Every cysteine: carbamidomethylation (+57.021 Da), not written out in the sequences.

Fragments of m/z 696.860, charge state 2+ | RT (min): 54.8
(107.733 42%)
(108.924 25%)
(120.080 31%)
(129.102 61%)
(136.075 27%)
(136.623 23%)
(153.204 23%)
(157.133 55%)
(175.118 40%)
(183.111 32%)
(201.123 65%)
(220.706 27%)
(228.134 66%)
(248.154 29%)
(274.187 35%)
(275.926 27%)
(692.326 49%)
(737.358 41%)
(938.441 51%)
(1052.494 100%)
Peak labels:
- 120.080: immonium F
- 129.102: a2+
- 175.118: y1+
- 183.111: internal VT-H2O
- 201.123: internal VT
- 228.134: b3+
- 274.187: y2+
- 692.326: y6+
- 938.441: y8+
- 1052.494: y9+
Rank 1: GVAINFVTSDDVR [confident]
Modified residues: none; Molecular formula: C60H97N17O21; Theoretical neutral mass: 1391.7045 Da; Share of listed intensity explained: 62%; Bonds covered: 6 of 12; Source protein: ATP-dependent RNA helicase FAL1 (ASPBRDRAFT_71910, A0A1L9UW26); Protein positions: 362-374; Organism: Aspergillus brasiliensis; Neutral mass: 1391.705 Da

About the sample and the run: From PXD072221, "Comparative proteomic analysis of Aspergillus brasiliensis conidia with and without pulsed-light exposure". The biological material was derived from Aspergillus brasiliensis CBS 101740. Sample conditions: strain: CBS 101740; material: conidia; treatment: untreated control; dose: 0 J/cm2. The protein sample was treated with trypsin for digestion. The experiment used Q Exactive HF as its mass spectrometer.